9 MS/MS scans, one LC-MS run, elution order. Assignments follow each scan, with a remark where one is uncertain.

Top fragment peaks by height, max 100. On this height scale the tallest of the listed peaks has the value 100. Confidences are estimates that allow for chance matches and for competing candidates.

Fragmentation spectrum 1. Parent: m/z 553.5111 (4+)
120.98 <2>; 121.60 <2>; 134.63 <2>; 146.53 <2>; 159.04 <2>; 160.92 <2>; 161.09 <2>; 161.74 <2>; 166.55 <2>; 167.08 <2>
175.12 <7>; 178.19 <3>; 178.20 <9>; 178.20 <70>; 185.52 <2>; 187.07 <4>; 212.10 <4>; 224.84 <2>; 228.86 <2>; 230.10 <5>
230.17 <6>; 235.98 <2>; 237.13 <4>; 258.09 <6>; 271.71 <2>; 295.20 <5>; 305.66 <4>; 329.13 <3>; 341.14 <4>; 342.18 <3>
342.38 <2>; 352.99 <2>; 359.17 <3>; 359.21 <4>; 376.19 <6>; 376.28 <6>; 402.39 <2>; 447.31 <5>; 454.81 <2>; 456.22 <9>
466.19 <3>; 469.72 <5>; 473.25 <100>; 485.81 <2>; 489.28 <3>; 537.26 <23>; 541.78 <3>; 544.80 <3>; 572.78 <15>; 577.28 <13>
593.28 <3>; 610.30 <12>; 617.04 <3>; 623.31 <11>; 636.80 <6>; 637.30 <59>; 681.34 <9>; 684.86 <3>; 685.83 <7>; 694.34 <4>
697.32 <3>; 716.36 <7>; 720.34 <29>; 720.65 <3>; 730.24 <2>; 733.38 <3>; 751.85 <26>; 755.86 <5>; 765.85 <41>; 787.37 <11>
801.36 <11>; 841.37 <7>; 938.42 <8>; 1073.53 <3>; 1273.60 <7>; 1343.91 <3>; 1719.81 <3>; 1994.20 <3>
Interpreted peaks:
mz,ion
175.12,y1
376.19,y3
473.25,y4
237.13,y4^2+
610.30,y5
305.66,y5^2+
681.34,y6
841.37,y7
938.42,y8
469.72,y8^2+
359.21,b1
577.28,b2
733.38,b3
1073.53,b6
537.26,b6^2+
572.78,b7^2+
1273.60,b8
637.30,b8^2+
685.83,b9^2+
765.85,b10^2+
801.36,b11^2+
359.17,y3-17
456.22,y4-17
593.28,y5-17
716.36,b3-17
187.07,internal DA
212.10,internal PN
230.10,internal PC(+57.02)-28
258.09,internal PC(+57.02)
329.13,internal PC(+57.02)A
341.14,internal PQD
466.19,internal PC(+57.02)AH
230.17,cleaved tag
Call: (+229.16)-EW(+31.99)RPQDAEPC(+57.02)AHPNSR
Estimated confidence: probable
Lower-ranked matches: none
Formula: C89[13C]4H140N29[15N]O31S

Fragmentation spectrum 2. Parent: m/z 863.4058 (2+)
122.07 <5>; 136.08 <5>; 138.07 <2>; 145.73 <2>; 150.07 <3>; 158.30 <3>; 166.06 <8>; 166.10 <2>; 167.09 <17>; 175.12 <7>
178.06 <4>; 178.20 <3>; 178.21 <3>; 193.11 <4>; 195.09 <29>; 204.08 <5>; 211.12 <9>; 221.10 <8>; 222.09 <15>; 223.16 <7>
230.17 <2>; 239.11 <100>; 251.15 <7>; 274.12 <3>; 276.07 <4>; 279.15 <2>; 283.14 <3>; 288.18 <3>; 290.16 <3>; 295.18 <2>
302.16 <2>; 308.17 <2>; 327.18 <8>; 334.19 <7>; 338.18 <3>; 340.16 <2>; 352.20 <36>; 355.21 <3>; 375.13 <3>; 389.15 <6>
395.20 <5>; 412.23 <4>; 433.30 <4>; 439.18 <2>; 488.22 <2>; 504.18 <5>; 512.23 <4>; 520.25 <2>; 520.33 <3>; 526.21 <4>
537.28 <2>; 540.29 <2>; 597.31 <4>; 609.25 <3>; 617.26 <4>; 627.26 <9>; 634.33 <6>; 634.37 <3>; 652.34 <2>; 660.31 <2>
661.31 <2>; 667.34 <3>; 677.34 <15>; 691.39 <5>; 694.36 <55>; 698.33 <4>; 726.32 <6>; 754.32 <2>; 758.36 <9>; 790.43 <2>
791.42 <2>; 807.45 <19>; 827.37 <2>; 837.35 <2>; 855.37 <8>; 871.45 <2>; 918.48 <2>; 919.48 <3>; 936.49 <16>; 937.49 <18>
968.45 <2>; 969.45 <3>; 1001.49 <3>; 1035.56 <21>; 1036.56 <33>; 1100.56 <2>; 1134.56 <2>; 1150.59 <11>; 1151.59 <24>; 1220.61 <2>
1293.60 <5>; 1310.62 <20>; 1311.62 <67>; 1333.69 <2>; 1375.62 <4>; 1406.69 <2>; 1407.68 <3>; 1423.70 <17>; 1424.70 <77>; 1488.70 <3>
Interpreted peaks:
mz,ion
175.12,y1
661.31,y6
758.36,y7
871.45,y8
239.11,b2
352.20,b3
512.23,b4
627.26,b5
726.32,b6
855.37,b7
968.45,b8
355.21,y3-64
412.23,y4-64
540.29,y5-64
597.31,y6-64
694.36,y7-64
807.45,y8-64
936.49,y9-64
1035.56,y10-64
1150.59,y11-64
1310.62,y12-64
1423.70,y13-64
221.10,b2-18
334.19,b3-18
609.25,b5-18
837.35,b7-18
211.12,a2
698.33,a6
827.37,a7
283.14,internal PGQ
340.16,internal PGQG
375.13,internal C(+57.02)DV
389.15,internal LC(+57.02)D
488.22,internal LC(+57.02)DV
504.18,internal C(+57.02)DVE
526.21,internal HLC(+57.02)D
937.49,y9-64 isotope
Call: THLC(+57.02)DVEIPGQGPM(+15.99)R
Estimated confidence: probable
Lower-ranked matches: none
Formula: C71H116N22O24S2

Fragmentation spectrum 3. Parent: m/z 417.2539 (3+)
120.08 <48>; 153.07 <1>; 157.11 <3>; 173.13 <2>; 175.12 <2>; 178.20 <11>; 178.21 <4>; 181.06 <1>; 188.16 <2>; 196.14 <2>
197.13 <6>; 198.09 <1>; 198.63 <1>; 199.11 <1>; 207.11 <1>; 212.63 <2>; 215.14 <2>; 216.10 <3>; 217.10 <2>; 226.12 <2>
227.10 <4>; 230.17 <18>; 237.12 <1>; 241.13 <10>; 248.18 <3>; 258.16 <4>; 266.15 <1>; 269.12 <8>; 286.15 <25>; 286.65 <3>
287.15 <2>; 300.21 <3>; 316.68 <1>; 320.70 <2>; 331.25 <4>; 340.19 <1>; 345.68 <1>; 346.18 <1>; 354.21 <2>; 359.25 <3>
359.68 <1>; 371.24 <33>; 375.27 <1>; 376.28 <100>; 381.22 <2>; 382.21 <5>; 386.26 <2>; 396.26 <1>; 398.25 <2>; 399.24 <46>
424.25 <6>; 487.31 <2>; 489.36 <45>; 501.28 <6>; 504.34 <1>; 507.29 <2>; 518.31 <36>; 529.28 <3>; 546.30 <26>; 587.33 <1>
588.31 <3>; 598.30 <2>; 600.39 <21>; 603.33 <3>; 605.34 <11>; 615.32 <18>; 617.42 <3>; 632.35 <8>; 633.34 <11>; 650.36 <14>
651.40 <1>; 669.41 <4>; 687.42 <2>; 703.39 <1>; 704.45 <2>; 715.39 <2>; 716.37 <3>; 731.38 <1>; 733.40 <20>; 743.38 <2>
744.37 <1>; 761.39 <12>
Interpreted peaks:
mz,ion
376.28,y1
489.36,y2
617.42,y3
704.45,y4
286.15,b2
399.24,b3
546.30,b4
633.34,b5
761.39,b6
359.25,y1-17
600.39,y3-17
687.42,y4-17
269.12,b2-17
381.22,b3-18
382.21,b3-17
529.28,b4-17
615.32,b5-18
743.38,b6-18
744.37,b6-17
258.16,a2
371.24,a3
518.31,a4
605.34,a5
733.40,a6
198.09,internal SQ-18
216.10,internal SQ
120.08,imm. F
230.17,cleaved tag
Call: RELFSQIK(+229.16)
Estimated confidence: secure
Lower-ranked matches: none
Formula: C54[13C]4H97N14[15N]O15

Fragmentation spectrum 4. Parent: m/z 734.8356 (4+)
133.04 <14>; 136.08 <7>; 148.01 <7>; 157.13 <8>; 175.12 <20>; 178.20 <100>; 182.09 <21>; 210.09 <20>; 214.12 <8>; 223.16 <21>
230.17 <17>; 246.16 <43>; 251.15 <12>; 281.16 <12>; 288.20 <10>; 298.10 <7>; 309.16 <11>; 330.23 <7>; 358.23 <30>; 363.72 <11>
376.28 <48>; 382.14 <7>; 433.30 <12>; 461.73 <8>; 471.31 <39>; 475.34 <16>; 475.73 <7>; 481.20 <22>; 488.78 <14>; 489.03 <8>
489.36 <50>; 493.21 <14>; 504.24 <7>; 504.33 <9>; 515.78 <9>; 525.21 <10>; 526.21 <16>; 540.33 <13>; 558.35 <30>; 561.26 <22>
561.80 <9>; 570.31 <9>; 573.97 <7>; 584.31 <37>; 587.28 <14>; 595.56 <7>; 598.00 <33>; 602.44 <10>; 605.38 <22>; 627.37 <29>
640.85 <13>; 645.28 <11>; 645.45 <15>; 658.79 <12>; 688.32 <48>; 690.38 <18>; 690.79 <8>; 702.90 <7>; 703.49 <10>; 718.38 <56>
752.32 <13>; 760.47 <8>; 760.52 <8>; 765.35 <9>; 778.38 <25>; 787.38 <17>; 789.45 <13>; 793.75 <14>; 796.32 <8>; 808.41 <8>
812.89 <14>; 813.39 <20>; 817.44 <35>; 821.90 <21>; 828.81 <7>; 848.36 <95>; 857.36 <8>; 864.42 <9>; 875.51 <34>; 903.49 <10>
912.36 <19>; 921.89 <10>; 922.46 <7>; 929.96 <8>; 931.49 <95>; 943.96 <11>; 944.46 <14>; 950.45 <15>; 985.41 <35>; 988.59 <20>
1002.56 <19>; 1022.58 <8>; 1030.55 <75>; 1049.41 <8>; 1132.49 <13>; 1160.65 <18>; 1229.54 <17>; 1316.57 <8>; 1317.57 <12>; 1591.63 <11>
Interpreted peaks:
mz,ion
175.12,y1
246.16,y2
504.24,y4
752.32,y6
912.36,y7
1049.41,y8
525.21,y8^2+
690.79,y11^2+
645.28,y21^4+
358.23,b2
471.31,b3
558.35,b4
718.38,b5
817.44,b6
931.49,b7
1030.55,b8
584.31,b9^2+
640.85,b10^2+
778.38,b12^2+
821.90,b13^2+
943.96,b15^2+
587.28,y5-64
688.32,y6-64
848.36,y7-64
985.41,y8-64
493.21,y8-64^2+
1132.49,y9-64
1229.54,y10-64
658.79,y11-64^2+
1591.63,y13-64
1316.57,y22-17^2+
540.33,b4-18
812.89,b13-18^2+
813.39,b13-17^2+
330.23,a2
690.38,a5
789.45,a6
903.49,a7
1002.56,a8
526.21,internal HIC(+57.02)D
133.04,imm. C(cam)
230.17,cleaved tag
944.46,b15^2+ isotope
Call: (+229.16)-GAISC(+57.02)VNVHIC(+57.02)DSPFHC(+57.02)TM(+15.99)EEAR selected as M+1
Estimated confidence: secure
Lower-ranked matches: none
Formula: C118[13C]4H192N35[15N]O40S4

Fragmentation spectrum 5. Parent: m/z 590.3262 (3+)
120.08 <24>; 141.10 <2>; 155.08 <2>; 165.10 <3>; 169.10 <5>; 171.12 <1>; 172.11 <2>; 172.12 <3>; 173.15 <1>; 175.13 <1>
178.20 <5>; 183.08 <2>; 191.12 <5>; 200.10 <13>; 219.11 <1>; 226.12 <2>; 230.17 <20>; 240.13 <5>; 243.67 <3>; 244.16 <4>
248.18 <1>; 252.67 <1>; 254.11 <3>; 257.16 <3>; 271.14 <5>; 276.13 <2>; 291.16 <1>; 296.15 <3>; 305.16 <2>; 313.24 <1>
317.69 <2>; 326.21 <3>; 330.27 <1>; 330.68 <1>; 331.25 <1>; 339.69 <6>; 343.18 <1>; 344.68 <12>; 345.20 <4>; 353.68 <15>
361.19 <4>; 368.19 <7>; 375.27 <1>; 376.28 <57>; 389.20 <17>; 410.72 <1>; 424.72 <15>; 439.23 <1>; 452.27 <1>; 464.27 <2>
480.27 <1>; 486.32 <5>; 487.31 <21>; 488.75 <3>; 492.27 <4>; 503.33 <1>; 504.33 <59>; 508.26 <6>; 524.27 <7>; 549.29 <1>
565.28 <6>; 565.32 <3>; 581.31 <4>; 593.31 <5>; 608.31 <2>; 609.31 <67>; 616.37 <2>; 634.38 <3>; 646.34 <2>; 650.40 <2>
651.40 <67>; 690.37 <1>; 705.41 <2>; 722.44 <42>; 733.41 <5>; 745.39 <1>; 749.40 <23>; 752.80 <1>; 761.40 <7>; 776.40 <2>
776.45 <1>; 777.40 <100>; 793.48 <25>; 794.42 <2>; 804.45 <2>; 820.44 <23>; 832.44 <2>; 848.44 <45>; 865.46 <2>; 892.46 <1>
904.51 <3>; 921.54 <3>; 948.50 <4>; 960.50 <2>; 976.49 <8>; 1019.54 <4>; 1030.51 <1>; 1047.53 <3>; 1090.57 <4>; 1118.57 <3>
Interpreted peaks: nothing assigned
Call: unassigned

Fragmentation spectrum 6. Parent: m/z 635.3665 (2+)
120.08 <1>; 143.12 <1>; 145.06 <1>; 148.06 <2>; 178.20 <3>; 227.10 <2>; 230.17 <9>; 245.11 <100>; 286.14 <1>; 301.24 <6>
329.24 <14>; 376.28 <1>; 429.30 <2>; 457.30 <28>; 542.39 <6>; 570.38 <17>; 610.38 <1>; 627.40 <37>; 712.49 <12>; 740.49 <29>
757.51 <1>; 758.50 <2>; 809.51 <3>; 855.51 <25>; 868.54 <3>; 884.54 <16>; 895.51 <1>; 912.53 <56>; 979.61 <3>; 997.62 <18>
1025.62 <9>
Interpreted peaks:
mz,ion
148.06,y1
245.11,y2
329.24,b1
457.30,b2
570.38,b3
627.40,b4
740.49,b5
855.51,b6
912.53,b7
1025.62,b8
227.10,y2-18
610.38,b4-17
895.51,b7-17
301.24,a1
429.30,a2
542.39,a3
712.49,a5
884.54,a7
997.62,a8
286.14,internal GLN(+0.98)
230.17,cleaved tag
Call: (+229.16)-VQLGLN(+0.98)GLPE
Estimated confidence: secure
Lower-ranked matches: none
Formula: C54[13C]4H97N12[15N]O18

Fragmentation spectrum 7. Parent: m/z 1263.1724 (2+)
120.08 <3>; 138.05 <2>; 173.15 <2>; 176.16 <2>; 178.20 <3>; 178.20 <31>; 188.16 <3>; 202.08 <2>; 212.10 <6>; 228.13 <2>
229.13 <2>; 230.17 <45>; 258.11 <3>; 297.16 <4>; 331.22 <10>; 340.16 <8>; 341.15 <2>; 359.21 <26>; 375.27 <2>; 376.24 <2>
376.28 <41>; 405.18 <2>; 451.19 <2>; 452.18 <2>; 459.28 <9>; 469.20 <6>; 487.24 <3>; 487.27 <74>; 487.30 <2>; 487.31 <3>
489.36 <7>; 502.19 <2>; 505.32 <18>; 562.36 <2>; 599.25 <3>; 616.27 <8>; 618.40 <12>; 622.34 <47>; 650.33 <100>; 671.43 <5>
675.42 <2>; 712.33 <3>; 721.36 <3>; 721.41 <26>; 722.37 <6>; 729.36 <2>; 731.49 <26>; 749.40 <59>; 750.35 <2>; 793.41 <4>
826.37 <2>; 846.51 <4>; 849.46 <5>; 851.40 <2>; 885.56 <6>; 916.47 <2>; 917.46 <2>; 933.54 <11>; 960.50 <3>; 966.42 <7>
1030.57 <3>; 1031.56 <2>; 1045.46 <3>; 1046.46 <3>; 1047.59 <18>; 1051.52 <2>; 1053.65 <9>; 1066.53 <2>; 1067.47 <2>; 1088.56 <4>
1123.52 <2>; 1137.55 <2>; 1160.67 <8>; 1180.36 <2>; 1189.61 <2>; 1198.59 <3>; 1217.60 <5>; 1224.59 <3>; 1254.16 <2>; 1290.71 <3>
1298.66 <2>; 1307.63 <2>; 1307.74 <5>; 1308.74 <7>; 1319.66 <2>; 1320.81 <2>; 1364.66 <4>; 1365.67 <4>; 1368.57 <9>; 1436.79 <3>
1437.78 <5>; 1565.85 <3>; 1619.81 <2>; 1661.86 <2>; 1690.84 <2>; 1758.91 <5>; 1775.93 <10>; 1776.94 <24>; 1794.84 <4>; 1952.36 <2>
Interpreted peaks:
mz,ion
376.28,y1
505.32,y2
618.40,y3
731.49,y4
846.51,y5
933.54,y6
1047.59,y7
1160.67,y8
1307.74,y9
1436.79,y10
1775.93,y13
359.21,b1
487.27,b2
650.33,b3
749.40,b4
960.50,b6
1088.56,b7
1217.60,b8
1364.66,b9
487.31,y2-18
1030.57,y7-17
1290.71,y9-17
1661.86,y12-17
1758.91,y13-17
331.22,a1
459.28,a2
622.34,a3
721.41,a4
1189.61,a8
1254.16,prec-17^2+
202.08,internal NS
212.10,internal PN
228.13,internal IN
258.11,internal QE
340.16,internal PNQ
405.18,internal QEF
469.20,internal PNQE
616.27,internal PNQEF
729.36,internal PNQEFI
120.08,imm. F
230.17,cleaved tag
1308.74,y9 isotope
1365.67,b9 isotope
1437.78,y10 isotope
1776.94,y13 isotope
Call: (+229.16)-EQYVPNQEFINSDLLEK(+229.16) selected as M+1
Estimated confidence: secure
Lower-ranked matches: none
Formula: C108[13C]8H180N24[15N]2O36

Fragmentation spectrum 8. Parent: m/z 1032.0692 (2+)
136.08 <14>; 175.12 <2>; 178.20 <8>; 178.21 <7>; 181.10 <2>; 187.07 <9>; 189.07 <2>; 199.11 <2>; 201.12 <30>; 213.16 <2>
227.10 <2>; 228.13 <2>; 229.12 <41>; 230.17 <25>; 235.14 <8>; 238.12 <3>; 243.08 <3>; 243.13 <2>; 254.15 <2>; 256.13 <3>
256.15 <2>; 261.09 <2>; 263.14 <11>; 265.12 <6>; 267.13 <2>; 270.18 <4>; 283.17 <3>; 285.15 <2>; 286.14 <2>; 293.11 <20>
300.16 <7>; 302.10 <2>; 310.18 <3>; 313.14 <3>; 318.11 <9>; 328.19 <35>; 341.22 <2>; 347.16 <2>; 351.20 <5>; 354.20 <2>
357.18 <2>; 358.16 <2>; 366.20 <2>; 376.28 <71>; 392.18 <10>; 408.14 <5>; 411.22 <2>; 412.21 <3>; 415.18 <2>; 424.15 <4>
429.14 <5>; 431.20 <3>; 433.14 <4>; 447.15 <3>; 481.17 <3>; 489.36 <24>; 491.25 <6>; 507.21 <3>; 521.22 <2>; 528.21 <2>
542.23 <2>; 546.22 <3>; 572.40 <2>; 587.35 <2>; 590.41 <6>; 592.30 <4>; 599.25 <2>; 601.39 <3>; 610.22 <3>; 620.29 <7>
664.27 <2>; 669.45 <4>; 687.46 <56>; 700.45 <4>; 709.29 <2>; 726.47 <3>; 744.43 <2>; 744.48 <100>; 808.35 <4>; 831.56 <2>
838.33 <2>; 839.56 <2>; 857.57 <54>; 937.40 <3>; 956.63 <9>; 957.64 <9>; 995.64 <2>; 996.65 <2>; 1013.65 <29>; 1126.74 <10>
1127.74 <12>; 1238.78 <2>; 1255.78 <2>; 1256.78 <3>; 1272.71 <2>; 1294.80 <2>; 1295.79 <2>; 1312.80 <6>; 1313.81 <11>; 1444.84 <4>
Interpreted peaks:
mz,ion
376.28,y1
489.36,y2
590.41,y3
687.46,y4
744.48,y5
857.57,y6
956.63,y7
1013.65,y8
1126.74,y9
1255.78,y10
1312.80,y11
229.12,b2
328.19,b3
491.25,b4
620.29,b5
808.35,b7
937.40,b8
572.40,y3-18
669.45,y4-18
726.47,y5-18
839.56,y6-18
995.64,y8-18
1294.80,y11-18
310.18,b3-18
201.12,a2
592.30,a5
181.10,internal PT-18
187.07,internal GE
189.07,internal MG
199.11,internal PT
213.16,internal IV
235.14,internal VY-28
238.12,internal GPT-18
243.08,internal EM-18
243.13,internal EL
256.13,internal GPT
261.09,internal EM
263.14,internal VY
265.12,internal YE-28
270.18,internal LGV
293.11,internal YE
300.16,internal GEL
318.11,internal EMG
357.18,internal GELG
392.18,internal VYE
424.15,internal YEM
431.20,internal MGEL
447.15,internal EMGE
481.17,internal YEMG
136.08,imm. Y
230.17,cleaved tag
957.64,y7 isotope
996.65,y8-18 isotope
1127.74,y9 isotope
1256.78,y10 isotope
Call: DIVYEMGELGVLGPTIK(+229.16)
Estimated confidence: secure
Lower-ranked matches: none
Formula: C91[13C]4H156N19[15N]O28S

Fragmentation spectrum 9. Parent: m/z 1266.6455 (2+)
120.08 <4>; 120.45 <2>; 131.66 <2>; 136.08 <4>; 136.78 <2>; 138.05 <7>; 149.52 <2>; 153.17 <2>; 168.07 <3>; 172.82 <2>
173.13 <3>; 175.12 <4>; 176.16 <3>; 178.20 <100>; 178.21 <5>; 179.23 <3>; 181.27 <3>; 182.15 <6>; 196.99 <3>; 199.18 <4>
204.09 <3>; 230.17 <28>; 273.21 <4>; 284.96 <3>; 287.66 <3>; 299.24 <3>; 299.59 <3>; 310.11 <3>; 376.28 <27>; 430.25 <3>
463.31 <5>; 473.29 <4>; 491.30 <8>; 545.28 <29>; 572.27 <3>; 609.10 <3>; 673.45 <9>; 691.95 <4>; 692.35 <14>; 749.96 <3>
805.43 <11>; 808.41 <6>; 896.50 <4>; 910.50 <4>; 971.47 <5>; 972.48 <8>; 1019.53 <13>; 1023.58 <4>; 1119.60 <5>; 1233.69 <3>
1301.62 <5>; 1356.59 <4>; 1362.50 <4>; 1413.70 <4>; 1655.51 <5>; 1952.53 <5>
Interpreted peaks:
mz,ion
376.28,y1
491.30,y2
808.41,y5
971.47,y6
430.25,b2
545.28,b3
692.35,b4
805.43,b5
1019.53,b7
473.29,y2-18
273.21,a1
120.08,imm. F
136.08,imm. Y
230.17,cleaved tag
972.48,y6 isotope
Call: (+229.16)-AEDFIVDVINVDYGMEDK(+229.16) selected as M+2
Estimated confidence: secure
Lower-ranked matches: none
Formula: C107[13C]8H178N22[15N]2O37S

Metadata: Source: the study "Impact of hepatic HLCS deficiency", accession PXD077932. Sample source (organism): Mus musculus. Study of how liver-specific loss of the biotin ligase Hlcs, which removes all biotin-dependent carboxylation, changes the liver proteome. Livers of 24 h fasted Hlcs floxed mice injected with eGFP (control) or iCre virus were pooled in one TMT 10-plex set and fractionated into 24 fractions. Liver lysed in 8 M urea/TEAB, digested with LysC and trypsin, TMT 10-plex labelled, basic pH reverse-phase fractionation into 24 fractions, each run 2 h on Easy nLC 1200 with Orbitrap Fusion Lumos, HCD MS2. Sample details: run type: fraction series; material: liver; genotype: Hlcs floxed; time: 24 h fasted; tmt mix: eGFP-injected control and iCre-injected Hlcs liver knockout; fraction: 13. Cleavage enzyme: trypsin. Fragmentation was carried out by HCD, with Orbitrap Fusion Lumos as the instrument.